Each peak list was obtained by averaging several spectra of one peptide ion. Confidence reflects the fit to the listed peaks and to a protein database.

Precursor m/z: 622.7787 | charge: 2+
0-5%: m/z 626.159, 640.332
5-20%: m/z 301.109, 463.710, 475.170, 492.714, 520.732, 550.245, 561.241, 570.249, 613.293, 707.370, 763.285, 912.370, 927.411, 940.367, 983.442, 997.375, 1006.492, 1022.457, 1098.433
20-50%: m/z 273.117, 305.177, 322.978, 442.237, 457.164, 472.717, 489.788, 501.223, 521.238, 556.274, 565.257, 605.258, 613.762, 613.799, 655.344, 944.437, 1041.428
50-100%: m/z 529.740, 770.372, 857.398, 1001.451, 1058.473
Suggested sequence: DAGGSSDVNHGTK
Confidence in the match: 99%
Calculated monoisotopic mass: 1243.5429 Da; Intensity explained: 80%; Cleavages seen: 12 of 12; Stretches of unproven order: none
Explained peaks: 273.12 -> a4, 301.11 -> b4, 305.18 -> y3, 442.24 -> y4, 457.16 -> b6-H2O, 463.71 -> y9-H2O++, 472.72 -> y9++, 475.17 -> b6, 492.71 -> y10-NH3++, 501.22 -> y10++, 520.73 -> y11-H2O++, 529.74 -> y11++, 556.27 -> y5, 565.26 -> y12++, 613.76 -> parent-H2O++, 655.34 -> y6, 770.37 -> y7, 857.40 -> y8, 912.37 -> a10, 927.41 -> y9-NH3, 940.37 -> b10, 944.44 -> y9, 983.44 -> y10-H2O, 997.38 -> b11, 1001.45 -> y10, 1041.43 -> y11-NH3, 1058.47 -> y11, 1098.43 -> b12

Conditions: The sample derives from Zea mays. Fragment ions were generated by CID.